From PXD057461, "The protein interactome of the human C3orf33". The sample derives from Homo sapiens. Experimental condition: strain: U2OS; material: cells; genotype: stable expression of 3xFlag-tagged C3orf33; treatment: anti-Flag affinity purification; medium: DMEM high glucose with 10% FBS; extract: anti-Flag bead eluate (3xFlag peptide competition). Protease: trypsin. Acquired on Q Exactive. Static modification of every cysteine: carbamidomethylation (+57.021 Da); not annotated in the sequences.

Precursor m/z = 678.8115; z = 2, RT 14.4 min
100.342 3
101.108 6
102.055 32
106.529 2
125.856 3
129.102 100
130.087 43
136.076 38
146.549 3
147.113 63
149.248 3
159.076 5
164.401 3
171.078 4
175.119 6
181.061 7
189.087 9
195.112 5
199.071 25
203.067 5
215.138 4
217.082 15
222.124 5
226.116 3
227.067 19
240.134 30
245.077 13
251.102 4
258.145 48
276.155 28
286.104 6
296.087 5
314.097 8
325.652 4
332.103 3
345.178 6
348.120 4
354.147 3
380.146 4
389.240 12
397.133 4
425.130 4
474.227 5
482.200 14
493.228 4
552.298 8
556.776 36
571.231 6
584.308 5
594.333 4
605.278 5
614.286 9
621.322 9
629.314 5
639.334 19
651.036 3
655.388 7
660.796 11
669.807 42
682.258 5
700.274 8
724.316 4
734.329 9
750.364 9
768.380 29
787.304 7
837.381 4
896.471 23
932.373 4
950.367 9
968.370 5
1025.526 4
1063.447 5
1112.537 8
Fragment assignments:
147.113 y1 +K
276.155 y2 +E
389.240 y3 +L
552.298 y4 +Y
639.334 y5 +S
768.380 y6 +E
896.471 y7 +K
1025.526 y8 +E
1112.537 y9 +S
556.776 y9++
614.286 y10++ +D
245.077 b2 +ED
332.103 b3 +S
968.370 b8
129.102 y1-H2O
130.087 y1-NH3
258.145 y2-H2O
621.322 y5-H2O
750.364 y6-H2O
605.278 y10-H2O++
227.067 b2-H2O
314.097 b3-H2O
571.231 b5-H2O
700.274 b6-H2O
787.304 b7-H2O
950.367 b8-H2O
1063.447 b9-H2O
102.055 a1
217.082 a2
669.807 precursor-H2O++
203.067 int. DS
251.102 int. SY
345.178 int. SEK
380.146 int. ESY
493.228 int. ESYL
101.108 K immonium
136.076 Y immonium
First choice: EDSEKESYLEK (prob. 99%)
Mods: none | Calculated monoisotopic mass: 1355.6093 Da | Error: -0.6 ppm | Cleavages seen: 10 of 10 | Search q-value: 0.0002 | Protein's organism: Homo sapiens | Residues whose order the peaks leave open: none